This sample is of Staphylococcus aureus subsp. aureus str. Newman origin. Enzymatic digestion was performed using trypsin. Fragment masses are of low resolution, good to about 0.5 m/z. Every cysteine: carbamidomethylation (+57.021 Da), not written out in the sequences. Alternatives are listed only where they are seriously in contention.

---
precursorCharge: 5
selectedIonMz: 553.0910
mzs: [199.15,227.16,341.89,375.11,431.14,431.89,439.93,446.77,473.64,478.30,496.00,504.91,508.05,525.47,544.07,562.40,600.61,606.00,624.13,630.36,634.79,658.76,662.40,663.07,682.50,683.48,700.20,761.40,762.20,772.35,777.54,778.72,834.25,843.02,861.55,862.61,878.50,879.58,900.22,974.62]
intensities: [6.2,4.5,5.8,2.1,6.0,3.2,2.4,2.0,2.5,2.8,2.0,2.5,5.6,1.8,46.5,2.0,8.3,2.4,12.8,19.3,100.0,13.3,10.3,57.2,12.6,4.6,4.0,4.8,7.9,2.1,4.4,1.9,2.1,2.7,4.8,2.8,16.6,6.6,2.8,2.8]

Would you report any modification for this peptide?
Yes: a heavy SILAC label on K4, a heavy SILAC label on K22 and a heavy SILAC label on K23.

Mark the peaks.
y15 3+ or y10 2+ (624.13), y16 3+ (662.40), y14 3+ (600.61), a2 (199.15), y12 2+ (761.40), b2 (227.16), b7 (777.54), y14 2+ (900.22), b4 (478.30), y13 2+ (843.02), y8 2+ (504.91), b8 2+ (446.77), b7 iso1 (778.72)

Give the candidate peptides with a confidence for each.
LLDK(+8.01)GEIDANYFQHTPYLNTEK(+8.01)K(+8.01)
Match confidence: near certain, 99%

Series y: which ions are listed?
y8, y12, y13, y14 and y16.

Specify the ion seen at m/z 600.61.
m/z 600.61 is due to y14 3+, that is, the last 14 residues (NYFQHTPYLNTEKK), charge 3+.